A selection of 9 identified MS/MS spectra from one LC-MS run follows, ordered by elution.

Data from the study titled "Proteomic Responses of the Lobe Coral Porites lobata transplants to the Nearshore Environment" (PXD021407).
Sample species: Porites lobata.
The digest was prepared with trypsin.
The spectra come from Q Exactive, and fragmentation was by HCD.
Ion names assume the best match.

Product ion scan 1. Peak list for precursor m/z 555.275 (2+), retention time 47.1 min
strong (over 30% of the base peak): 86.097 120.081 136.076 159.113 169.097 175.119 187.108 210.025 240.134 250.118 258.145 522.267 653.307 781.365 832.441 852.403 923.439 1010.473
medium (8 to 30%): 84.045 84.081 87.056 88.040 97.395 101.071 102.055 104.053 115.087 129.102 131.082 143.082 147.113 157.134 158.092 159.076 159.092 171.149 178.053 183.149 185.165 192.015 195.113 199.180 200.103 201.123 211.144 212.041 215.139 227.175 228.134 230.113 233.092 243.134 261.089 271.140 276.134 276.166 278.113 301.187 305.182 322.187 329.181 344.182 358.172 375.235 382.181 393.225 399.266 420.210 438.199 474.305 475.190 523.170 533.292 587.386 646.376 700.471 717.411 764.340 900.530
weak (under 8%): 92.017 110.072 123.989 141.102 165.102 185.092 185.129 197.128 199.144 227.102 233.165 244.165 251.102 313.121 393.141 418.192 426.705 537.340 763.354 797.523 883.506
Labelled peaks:
147.113	y1 +K
305.182	y3 +TG
420.210	y4 +D
533.292	y5 +L
646.376	y6 +I
717.411	y7 +A
832.441	y8 +D
278.113	b2 +NY
393.141	b3 +D
129.102	y1-H2O
187.108	y2-NH3
258.145	y5-H2O²⁺
261.089	b2-NH3
87.056	a1
250.118	a2
84.081	immonium K-NH3
86.097	immonium L/I
88.040	immonium D
136.076	immonium Y
Peptide matches:
1. NYDAILDTGK, probability 0.99

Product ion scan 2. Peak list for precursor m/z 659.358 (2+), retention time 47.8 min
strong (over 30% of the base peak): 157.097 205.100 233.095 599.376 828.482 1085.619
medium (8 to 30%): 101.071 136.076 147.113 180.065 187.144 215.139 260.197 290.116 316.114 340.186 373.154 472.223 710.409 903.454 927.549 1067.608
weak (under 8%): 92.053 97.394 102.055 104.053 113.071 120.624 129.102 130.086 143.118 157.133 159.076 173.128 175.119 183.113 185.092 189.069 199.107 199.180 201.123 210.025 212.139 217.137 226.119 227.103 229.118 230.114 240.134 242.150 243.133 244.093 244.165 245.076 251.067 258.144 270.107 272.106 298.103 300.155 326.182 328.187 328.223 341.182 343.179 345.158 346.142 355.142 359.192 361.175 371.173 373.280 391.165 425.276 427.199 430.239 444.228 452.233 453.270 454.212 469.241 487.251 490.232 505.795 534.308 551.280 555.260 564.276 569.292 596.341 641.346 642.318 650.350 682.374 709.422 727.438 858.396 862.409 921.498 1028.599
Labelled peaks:
147.113	y1 +K
260.197	y2 +I
373.280	y3 +L
599.376	y5 +PE
727.438	y6 +Q
828.482	y7 +T
927.549	y8 +V
1028.599	y9 +T
1085.619	y10 +G
233.095	b2 +TM
290.116	b3 +G
391.165	b4 +T
490.232	b5 +V
129.102	y1-H2O
130.086	y1-NH3
709.422	y6-H2O
710.409	y6-NH3
505.795	y9-H2O²⁺
1067.608	y10-H2O
534.308	y10-H2O²⁺
272.106	b3-H2O
373.154	b4-H2O
472.223	b5-H2O
205.100	a2
650.350	p-H2O²⁺
159.076	internal GT
173.128	internal TV-CO
183.113	internal TV-H2O
189.069	internal MG
199.107	internal PE-CO
201.123	internal TV
215.139	internal EL-CO
226.119	internal QP
227.103	internal PE
230.114	internal TQ
240.134	internal GTV-H2O
243.133	internal EL
258.144	internal GTV
340.186	internal PEL
359.192	internal GTVT
453.270	internal PELI
101.071	immonium Q
102.055	immonium E
104.053	immonium M
Peptide matches:
1. TMGTVTQPELIK, probability 0.99

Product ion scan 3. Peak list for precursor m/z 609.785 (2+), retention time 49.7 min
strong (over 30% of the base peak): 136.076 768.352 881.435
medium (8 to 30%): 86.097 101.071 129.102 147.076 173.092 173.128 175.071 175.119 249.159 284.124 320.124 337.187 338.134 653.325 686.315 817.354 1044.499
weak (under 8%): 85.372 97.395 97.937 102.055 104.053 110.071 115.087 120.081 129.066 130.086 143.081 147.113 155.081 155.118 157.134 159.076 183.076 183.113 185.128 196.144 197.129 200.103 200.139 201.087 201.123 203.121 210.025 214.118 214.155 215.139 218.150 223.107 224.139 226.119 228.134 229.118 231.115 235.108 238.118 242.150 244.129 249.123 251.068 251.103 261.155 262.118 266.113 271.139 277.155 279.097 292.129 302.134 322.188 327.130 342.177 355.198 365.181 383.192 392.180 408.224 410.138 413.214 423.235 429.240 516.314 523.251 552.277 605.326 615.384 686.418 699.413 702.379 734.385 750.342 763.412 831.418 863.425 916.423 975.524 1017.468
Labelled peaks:
175.119	y1 +R
322.188	y2 +F
423.235	y3 +T
552.277	y4 +E
653.325	y5 +T
768.352	y6 +D
881.435	y7 +L
1044.499	y8 +Y
175.071	b2 +SS
338.134	b3 +Y
750.342	y6-H2O
863.425	y7-H2O
320.124	b3-H2O
147.076	a2
201.123	internal LD-CO
223.107	internal SY-CO
229.118	internal LD
249.123	internal TF
249.159	internal YL-CO
251.103	internal SY
277.155	internal YL
392.180	internal YLD
86.097	immonium L/I
102.055	immonium E
120.081	immonium F
136.076	immonium Y
Peptide matches:
1. SSYLDTETFR, probability 0.99

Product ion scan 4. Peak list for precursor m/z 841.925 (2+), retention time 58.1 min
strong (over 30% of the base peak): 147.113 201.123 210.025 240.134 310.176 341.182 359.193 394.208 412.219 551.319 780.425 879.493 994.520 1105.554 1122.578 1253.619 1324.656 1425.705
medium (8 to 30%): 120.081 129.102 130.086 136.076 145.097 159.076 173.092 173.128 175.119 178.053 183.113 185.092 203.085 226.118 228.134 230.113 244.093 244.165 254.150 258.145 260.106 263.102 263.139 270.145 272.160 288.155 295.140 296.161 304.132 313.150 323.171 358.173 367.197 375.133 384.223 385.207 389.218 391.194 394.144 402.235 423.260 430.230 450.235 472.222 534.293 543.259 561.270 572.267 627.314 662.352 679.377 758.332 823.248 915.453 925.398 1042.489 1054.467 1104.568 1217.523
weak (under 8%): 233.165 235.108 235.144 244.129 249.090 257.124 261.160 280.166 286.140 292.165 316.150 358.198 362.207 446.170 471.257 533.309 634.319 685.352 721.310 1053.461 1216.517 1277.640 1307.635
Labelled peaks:
147.113	y1 +K
310.176	y2 +Y
423.260	y3 +I
551.319	y4 +Q
679.377	y5 +Q
780.425	y6 +T
879.493	y7 +V
994.520	y8 +D
1122.578	y9 +Q
1253.619	y10 +M
627.314	y10²⁺
1324.656	y11 +A
1425.705	y12 +T
159.076	b2 +AS
258.145	b3 +V
359.193	b4 +T
430.230	b5 +A
561.270	b6 +M
129.102	y1-H2O
130.086	y1-NH3
292.165	y2-H2O
533.309	y4-H2O
534.293	y4-NH3
662.352	y5-NH3
1104.568	y9-H2O
1105.554	y9-NH3
1307.635	y11-NH3
240.134	b3-H2O
341.182	b4-H2O
412.219	b5-H2O
543.259	b6-H2O
402.235	a5
145.097	internal TA-CO
173.092	internal TA
173.128	internal VT-CO
183.113	internal VT-H2O
201.123	internal VT
203.085	internal AM
230.113	internal TQ
244.093	internal QD
254.150	internal VTA-H2O
257.124	internal QQ
260.106	internal MQ
270.145	internal SVT-H2O
272.160	internal VTA
288.155	internal SVT
304.132	internal TAM
316.150	internal DVT
358.173	internal TQQ
375.133	internal MQD
446.170	internal AMQD
471.257	internal TQQI
136.076	immonium Y
Peptide matches:
1. ASVTAMQDVTQQIYK, probability 0.99

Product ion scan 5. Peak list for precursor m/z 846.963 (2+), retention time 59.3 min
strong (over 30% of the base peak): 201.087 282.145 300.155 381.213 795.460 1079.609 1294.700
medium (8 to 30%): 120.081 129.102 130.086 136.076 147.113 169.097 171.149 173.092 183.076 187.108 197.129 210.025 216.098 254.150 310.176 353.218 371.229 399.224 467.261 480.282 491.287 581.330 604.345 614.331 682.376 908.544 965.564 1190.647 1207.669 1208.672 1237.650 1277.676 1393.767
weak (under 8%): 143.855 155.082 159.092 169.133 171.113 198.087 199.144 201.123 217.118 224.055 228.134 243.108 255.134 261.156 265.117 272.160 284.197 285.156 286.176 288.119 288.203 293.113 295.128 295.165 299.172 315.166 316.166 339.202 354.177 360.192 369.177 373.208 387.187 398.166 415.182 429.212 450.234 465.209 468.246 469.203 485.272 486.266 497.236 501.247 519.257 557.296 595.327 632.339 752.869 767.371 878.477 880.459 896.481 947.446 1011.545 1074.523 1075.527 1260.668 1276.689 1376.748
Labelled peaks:
147.113	y1 +K
310.176	y2 +Y
381.213	y3 +A
480.282	y4 +V
581.330	y5 +T
682.376	y6 +T
795.460	y7 +L
908.544	y8 +L
965.564	y9 +G
1079.609	y10 +N
1207.669	y11 +Q
1294.700	y12 +S
1393.767	y13 +V
201.087	b2 +EA
300.155	b3 +V
399.224	b4 +V
1011.545	b10
129.102	y1-H2O
130.086	y1-NH3
1190.647	y11-NH3
595.327	y11-H2O²⁺
1276.689	y12-H2O
1277.676	y12-NH3
1376.748	y13-NH3
183.076	b2-H2O
282.145	b3-H2O
468.246	b5-H2O
767.371	b8-H2O
880.459	b9-H2O
173.092	a2
272.160	a3
371.229	a4
169.097	internal VS-H2O
171.113	internal AV
171.149	internal VV-CO
187.108	internal VS
198.087	internal SQ-H2O
199.144	internal VV
201.123	internal TV
216.098	internal SQ
243.108	internal QN
284.197	internal GLL
285.156	internal NGL
286.176	internal VVS
315.166	internal VSQ
373.208	internal TTVA
429.212	internal VSQN
136.076	immonium Y
1208.672	y11 13C
Peptide matches:
1. EAVVSQNGLLTTVAYK, probability 0.99

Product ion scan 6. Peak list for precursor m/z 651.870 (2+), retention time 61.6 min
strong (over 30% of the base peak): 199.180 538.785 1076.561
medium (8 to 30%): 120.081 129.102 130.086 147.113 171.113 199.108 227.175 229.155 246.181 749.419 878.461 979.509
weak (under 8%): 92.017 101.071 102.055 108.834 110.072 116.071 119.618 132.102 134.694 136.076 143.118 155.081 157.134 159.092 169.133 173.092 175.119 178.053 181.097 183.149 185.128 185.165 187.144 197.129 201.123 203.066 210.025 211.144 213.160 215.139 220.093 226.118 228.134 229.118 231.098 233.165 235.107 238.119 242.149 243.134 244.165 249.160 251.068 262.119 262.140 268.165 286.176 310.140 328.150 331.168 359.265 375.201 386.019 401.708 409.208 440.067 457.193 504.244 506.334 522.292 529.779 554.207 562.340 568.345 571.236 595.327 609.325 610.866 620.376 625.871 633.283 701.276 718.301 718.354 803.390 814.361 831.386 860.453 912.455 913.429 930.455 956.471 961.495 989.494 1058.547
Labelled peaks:
147.113	y1 +K
246.181	y2 +V
359.265	y3 +L
506.334	y4 +F
620.376	y5 +N
749.419	y6 +E
878.461	y7 +E
979.509	y8 +T
1076.561	y9 +P
538.785	y9²⁺
595.327	y10²⁺ +L
227.175	b2 +IL
129.102	y1-H2O
130.086	y1-NH3
229.155	y2-NH3
860.453	y7-H2O
961.495	y8-H2O
1058.547	y9-H2O
529.779	y9-H2O²⁺
199.180	a2
171.113	internal PT-CO
181.097	internal PT-H2O
183.149	internal LP-CO
185.165	internal LV-CO
199.108	internal PT
211.144	internal LP
213.160	internal LV
231.098	internal TE
262.119	internal NF
310.140	internal PTE-H2O
328.150	internal PTE
375.201	internal NFL
457.193	internal PTEE
504.244	internal ENFL
571.236	internal PTEEN
718.301	internal PTEENF
102.055	immonium E
120.081	immonium F
Peptide matches:
1. ILPTEENFLVK, probability 0.99

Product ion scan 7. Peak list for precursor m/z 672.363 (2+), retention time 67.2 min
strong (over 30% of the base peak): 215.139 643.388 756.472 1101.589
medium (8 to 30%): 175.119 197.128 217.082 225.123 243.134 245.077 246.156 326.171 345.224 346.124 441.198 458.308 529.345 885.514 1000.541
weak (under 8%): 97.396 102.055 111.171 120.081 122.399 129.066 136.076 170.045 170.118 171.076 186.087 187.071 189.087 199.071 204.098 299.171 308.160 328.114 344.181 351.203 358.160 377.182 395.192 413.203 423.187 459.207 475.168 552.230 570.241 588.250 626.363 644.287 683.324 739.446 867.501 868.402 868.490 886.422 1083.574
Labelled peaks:
175.119	y1 +R
246.156	y2 +A
345.224	y3 +V
458.308	y4 +L
529.345	y5 +A
643.388	y6 +N
756.472	y7 +L
885.514	y8 +E
1000.541	y9 +D
1101.589	y10 +T
243.134	b2 +EI
344.181	b3 +T
459.207	b4 +D
588.250	b5 +E
886.422	b8 +LNA
626.363	y6-NH3
739.446	y7-NH3
867.501	y8-H2O
868.490	y8-NH3
1083.574	y10-H2O
225.123	b2-H2O
326.171	b3-H2O
441.198	b4-H2O
570.241	b5-H2O
683.324	b6-H2O
868.402	b8-H2O
102.055	a1
215.139	a2
186.087	internal NA
189.087	internal TD-CO
199.071	internal TD-H2O
217.082	internal TD
245.077	internal DE
299.171	internal LNA
328.114	internal TDE-H2O
346.124	internal TDE
358.160	internal DEL
Peptide matches:
1. EITDELNALVAR, probability 0.99

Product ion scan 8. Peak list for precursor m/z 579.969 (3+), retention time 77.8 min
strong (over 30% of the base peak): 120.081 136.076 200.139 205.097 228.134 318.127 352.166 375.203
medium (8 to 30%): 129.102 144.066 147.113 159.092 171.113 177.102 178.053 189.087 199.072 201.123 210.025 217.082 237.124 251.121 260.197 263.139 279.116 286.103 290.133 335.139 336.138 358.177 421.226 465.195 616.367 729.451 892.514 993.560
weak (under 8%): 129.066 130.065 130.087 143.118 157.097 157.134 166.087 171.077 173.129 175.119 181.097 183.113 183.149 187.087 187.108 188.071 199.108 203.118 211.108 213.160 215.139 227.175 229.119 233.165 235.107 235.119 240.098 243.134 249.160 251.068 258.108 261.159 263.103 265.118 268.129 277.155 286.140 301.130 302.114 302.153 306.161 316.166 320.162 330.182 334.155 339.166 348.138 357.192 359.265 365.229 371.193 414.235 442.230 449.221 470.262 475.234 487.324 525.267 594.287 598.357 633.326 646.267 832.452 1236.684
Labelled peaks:
147.113	y1 +K
260.197	y2 +L
359.265	y3 +V
487.324	y4 +Q
616.367	y5 +E
729.451	y6 +I
365.229	y6²⁺
892.514	y7 +Y
993.560	y8 +T
1236.684	y11 +SGV
217.082	b2 +DT
646.267	b7
129.102	y1-H2O
130.087	y1-NH3
598.357	y5-H2O
199.072	b2-H2O
286.103	b3-H2O
189.087	a2
268.129	internal TSP-H2O
286.140	internal TSP
371.193	internal IEQ
442.230	internal PTSGV
470.262	internal IEQV
136.076	immonium Y
Peptide matches:
1. DTSPTSGVTYIEQVLK, probability 0.99

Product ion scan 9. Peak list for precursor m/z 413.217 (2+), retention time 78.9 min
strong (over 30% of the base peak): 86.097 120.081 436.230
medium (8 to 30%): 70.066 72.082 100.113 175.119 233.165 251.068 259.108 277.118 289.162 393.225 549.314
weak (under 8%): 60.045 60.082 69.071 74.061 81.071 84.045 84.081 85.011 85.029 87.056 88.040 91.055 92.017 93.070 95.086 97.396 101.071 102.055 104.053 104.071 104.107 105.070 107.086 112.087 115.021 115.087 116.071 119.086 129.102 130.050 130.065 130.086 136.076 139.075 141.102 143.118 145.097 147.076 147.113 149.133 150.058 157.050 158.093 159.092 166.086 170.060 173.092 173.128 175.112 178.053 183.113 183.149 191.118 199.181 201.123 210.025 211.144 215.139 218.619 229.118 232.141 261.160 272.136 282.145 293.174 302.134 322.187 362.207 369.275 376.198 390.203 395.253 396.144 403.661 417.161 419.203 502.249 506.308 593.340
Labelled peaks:
175.119	y1 +R
232.141	y2 +G
289.162	y3 +G
436.230	y4 +F
218.619	y4²⁺
549.314	y5 +L
130.050	b1 +(ac)-S
277.118	b2 +F
390.203	b3 +L
158.093	y1-NH3
272.136	y3-NH3
419.203	y4-NH3
259.108	b2-H2O
102.055	a1
362.207	a3
233.165	internal FL-CO
261.160	internal FL
60.045	immonium S
86.097	immonium L/I
112.087	immonium R-NH3
120.081	immonium F
Peptide matches:
1. (ac)-SFLFGGR, probability 0.99